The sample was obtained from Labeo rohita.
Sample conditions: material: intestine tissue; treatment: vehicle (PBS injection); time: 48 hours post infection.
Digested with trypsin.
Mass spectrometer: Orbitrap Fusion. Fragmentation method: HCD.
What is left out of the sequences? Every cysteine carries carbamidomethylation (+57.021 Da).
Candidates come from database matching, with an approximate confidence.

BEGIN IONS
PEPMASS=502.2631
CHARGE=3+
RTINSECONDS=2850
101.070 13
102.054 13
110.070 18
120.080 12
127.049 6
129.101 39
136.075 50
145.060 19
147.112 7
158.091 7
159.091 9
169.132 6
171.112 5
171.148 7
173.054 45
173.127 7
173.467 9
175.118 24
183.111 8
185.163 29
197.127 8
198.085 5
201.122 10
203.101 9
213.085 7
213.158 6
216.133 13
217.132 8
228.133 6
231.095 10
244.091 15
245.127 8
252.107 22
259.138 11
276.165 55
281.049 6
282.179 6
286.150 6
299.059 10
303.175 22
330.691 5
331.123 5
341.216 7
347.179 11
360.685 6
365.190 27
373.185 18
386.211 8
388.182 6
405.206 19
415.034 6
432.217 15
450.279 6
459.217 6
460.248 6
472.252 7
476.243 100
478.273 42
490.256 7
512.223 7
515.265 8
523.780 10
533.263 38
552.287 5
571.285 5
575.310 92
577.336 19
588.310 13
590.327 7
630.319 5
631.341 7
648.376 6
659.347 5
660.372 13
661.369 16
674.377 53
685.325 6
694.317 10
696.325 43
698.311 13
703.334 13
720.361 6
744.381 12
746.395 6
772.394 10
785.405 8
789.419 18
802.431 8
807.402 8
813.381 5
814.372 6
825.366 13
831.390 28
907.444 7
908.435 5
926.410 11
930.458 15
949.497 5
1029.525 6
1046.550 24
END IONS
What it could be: {"DGASKPFQVVAETR": "secure, 99%"}
Mods: none; Error: -0.5 ppm; Precursor neutral mass: 1503.767 Da; Residues the ladder does not order: D1-G2
Matched peaks: 101.070: imm. Q, 102.054: imm. E, 120.080: imm. F, 145.060: a2, 158.091: y1-NH3, 171.112: internal-VA, 173.054: b2, 175.118: y1, 203.101: internal-ET-CO, 213.085: internal-ET-H2O, 216.133: internal-SK, 217.132: internal-PF-CO, 228.133: internal-QV, 231.095: internal-ET, 244.091: b3, 245.127: internal-PF, 259.138: y2-NH3, 276.165: y2, 331.123: b4, 373.185: internal-PFQ, 388.182: y3-NH3, 405.206: y3, 459.217: b5, 460.248: internal-SKPF, 472.252: internal-PFQV, 476.243: y4, 515.265: b10++, 523.780: y9++, 575.310: y5, 631.341: y11++, 674.377: y6, 685.325: b7-H2O, 703.334: b7, 785.405: y7-NH3, 802.431: y7, 813.381: b8-H2O, 814.372: b8-NH3, 831.390: b8, 930.458: b9, 949.497: y8, 1029.525: b10, 1046.550: y9